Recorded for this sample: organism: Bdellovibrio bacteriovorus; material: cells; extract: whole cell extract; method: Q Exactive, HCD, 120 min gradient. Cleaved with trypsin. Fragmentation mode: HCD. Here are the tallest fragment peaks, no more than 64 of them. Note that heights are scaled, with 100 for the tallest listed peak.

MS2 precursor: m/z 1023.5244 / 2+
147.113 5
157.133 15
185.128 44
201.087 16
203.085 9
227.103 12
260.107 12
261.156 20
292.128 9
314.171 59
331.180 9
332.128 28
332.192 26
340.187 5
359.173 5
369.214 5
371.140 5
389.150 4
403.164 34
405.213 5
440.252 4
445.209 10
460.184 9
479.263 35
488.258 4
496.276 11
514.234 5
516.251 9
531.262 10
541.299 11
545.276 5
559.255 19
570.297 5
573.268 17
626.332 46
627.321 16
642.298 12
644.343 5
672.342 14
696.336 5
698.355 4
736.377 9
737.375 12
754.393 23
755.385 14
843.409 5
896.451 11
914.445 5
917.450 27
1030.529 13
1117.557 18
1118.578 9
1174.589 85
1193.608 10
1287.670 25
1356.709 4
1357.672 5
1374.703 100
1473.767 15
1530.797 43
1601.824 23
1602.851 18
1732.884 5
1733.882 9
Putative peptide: IAEMAGVSIGSLYQFFANK [confident]
Formula: C94H144N22O27S
Mass error: +2.5 ppm
Share of listed intensity explained: 78%
Backbone bonds with an ion: 17 of 18
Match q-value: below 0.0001
Peaks accounted for:
147.113 5 y1
157.133 15 a2
185.128 44 b2
201.087 16 AE internal
203.085 9 MA internal
227.103 12 ?
260.107 12 MAG internal
261.156 20 y2
292.128 9 YQ internal
314.171 59 b3
331.180 9 ?
332.128 28 AEM internal
332.192 26 y3
340.187 5 ?
359.173 5 MAGV internal
369.214 5 ?
371.140 5 ?
389.150 4 EMAG internal
403.164 34 AEMA internal
405.213 5 LYQ internal
440.252 4 ?
445.209 10 b4
460.184 9 ?
479.263 35 y4
488.258 4 ?
496.276 11 ?
514.234 5 ?
516.251 9 b5
531.262 10 ?
541.299 11 ?
545.276 5 a6
559.255 19 ?
570.297 5 ?
573.268 17 b6
626.332 46 y5
627.321 16 ?
642.298 12 ?
644.343 5 y11^2
672.342 14 b7
696.336 5 ?
698.355 4 ?
736.377 9 ?
737.375 12 y6-NH3
754.393 23 y6
755.385 14 ?
843.409 5 ?
896.451 11 ?
914.445 5 ?
917.450 27 y7
1030.529 13 y8
1117.557 18 y9
1118.578 9 ?
1174.589 85 y10
1193.608 10 ?
1287.670 25 y11
1356.709 4 y12-H2O
1357.672 5 y12-NH3
1374.703 100 y12
1473.767 15 y13
1530.797 43 y14
1601.824 23 y15
1602.851 18 ?
1732.884 5 y16
1733.882 9 y16 13C